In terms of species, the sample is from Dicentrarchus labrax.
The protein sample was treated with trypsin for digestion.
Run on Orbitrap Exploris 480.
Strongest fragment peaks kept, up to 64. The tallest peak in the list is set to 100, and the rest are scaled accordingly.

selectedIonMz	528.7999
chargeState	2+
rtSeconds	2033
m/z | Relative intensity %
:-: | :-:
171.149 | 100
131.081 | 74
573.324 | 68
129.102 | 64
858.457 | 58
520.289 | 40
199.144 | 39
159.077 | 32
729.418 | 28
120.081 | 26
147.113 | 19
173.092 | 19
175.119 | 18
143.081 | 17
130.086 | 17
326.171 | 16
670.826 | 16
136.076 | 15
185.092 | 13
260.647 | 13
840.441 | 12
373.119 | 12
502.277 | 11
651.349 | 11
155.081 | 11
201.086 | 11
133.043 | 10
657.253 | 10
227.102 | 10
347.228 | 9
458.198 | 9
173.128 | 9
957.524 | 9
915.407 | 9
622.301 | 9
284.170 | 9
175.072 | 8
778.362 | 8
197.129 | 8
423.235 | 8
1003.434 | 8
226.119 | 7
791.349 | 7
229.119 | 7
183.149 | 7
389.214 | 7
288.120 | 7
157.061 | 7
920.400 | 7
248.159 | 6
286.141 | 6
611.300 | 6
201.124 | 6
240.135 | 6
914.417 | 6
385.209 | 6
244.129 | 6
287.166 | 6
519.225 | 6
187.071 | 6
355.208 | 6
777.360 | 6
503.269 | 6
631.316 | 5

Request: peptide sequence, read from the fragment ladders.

Precursor m/z 528.7999, charge 2+, neutral mass 1055.585 Da.

From a start of water plus a proton (19.018), the y ions read from the C-terminal end:
y1 147.113: +128.095 = K
y2 248.159: +101.046 = T
y3 347.228: +99.069 = V
y5 573.324: +226.096 = a mass that would fit E + P
y ion 729.418: +156.094 = a mass that would fit R, or G + V
y ion 858.457: +129.039 = E
y ion 957.524: +99.067 = V
Beyond the last y ion, up to the whole peptide (MH+): 99.07 = V

b series, N-terminal end first, starting from the mass of a proton (1.007):
b2 199.144: +198.137 = maybe V + V
b ion 385.209: +186.065 = a mass that would fit W, or A + D, or E + G

Joining the ladders at b 385.209 and y 729.418: 57.03 = G
Joining the ladders at b 385.209 and y 573.324: 99.07 = V

The steps fix VVEGV{226.096}VTK, where a mass stands for residues that they leave open.

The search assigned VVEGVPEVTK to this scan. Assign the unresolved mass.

PE accounts for the 226.096 gap (calc. 226.095).
Peptide mass: 1055.586 Da (calculated).

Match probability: 99%
Assignments: y(1)-H2O at 129.102; y(1)-NH3 at 130.086; y(1) at 147.113; int. EG-CO at 159.077; a(2) at 171.149; int. VT-CO at 173.128; int. EG at 187.071; int. VP at 197.129; b(2) at 199.144; int. VT at 201.124; int. PE at 227.102; int. VE at 229.119; y(2) at 248.159; int. VEG at 286.141; y(5)^2+ at 287.166; int. VPE at 326.171; y(3) at 347.228; b(4) at 385.209; precursor-NH3^2+ at 520.289; y(5) at 573.324; y(7) at 729.418; y(8)-H2O at 840.441; y(8) at 858.457; y(9) at 957.524